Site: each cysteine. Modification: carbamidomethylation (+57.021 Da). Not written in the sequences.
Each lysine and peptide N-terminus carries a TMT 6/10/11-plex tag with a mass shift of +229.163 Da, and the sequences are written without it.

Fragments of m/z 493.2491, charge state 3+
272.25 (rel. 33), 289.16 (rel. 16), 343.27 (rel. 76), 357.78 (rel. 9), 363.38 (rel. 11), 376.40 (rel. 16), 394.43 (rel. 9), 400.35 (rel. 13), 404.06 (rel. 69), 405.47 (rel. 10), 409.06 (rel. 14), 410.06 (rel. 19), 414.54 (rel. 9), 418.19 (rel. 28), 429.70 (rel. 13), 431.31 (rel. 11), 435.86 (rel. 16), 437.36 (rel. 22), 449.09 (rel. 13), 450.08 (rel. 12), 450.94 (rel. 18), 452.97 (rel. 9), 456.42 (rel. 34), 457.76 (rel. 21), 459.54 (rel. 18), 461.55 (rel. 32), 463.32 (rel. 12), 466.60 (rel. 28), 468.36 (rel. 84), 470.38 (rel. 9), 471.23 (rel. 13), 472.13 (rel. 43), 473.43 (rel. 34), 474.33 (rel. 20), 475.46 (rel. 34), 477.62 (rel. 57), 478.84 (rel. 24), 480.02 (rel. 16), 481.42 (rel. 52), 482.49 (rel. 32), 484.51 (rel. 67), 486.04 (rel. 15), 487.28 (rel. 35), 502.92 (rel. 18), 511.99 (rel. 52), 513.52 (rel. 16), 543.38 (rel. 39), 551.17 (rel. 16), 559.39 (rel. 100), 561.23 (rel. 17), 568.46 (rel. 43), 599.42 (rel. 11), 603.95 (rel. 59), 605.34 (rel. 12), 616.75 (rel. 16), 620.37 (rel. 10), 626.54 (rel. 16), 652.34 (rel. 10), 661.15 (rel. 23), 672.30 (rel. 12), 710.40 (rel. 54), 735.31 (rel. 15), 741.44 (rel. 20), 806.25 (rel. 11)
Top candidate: SSSEDAESLAPR (very high)
Calculated monoisotopic mass: 1476.7259 Da | Error: -0.3 ppm | Intensity explained: 40% | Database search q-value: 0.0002 | Taxon: Homo sapiens | Neutral mass: 1476.725 Da | Order taken from the database: S1-E4
Ions assigned: b9-H2O++ 559.39 | b7++ 468.36 | y3+ 343.27 | b6++ 404.06 | b10++ 603.95 | b8++ 511.99 | b9++ 568.46 | y5+ 543.38 | parent-H2O+++ 487.28 | y4+ 456.42 | y2+ 272.25 | b5+ 735.31 | y8++ 429.70 | a3+ 463.32 | b4+ 620.37 | b11++ 652.34

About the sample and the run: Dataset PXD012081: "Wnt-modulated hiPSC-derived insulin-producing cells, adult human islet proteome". The sample derives from Homo sapiens. Protein digestion was performed with trypsin. MS2 spectra: CID, acquired on Orbitrap Fusion. Fragments were measured at unit resolution, so match them within 0.5 m/z.